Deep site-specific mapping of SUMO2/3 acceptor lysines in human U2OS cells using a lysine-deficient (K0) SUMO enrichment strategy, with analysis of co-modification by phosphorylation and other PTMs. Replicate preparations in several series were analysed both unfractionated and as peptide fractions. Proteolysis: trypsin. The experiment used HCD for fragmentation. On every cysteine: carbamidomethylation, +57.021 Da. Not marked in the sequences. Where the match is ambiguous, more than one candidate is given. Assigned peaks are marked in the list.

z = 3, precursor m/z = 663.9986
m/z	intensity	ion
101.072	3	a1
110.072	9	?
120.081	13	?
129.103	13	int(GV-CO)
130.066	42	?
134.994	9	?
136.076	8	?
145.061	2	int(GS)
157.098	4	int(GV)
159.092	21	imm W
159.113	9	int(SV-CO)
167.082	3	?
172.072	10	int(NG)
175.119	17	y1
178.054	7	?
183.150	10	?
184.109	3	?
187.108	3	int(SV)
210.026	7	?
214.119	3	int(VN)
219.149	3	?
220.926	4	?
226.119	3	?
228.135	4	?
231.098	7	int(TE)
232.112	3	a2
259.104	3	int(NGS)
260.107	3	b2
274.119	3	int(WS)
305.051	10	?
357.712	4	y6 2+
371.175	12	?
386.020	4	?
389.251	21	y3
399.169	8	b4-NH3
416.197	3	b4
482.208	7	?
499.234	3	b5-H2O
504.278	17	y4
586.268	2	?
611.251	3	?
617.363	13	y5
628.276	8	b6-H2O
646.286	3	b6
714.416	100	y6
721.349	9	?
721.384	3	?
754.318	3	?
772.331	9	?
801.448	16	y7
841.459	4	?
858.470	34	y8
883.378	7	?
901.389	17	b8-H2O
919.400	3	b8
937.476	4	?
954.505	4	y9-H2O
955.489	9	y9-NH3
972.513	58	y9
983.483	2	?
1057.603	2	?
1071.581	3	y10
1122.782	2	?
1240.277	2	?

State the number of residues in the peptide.
It contains 18 residues.

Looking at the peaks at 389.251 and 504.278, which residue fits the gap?
The peaks are 115.027 apart, matching aspartate (D) with residue mass 115.027.

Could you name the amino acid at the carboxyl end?
Residue: arginine (R).

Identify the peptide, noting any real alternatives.
* QMGVTEWSVNGSPIDTLR	confident

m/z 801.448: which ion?
Identity of m/z 801.448: y7 - the last 7 residues (SPIDTLR), charge 1+.

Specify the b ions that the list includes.
b2, b4, b6 and b8.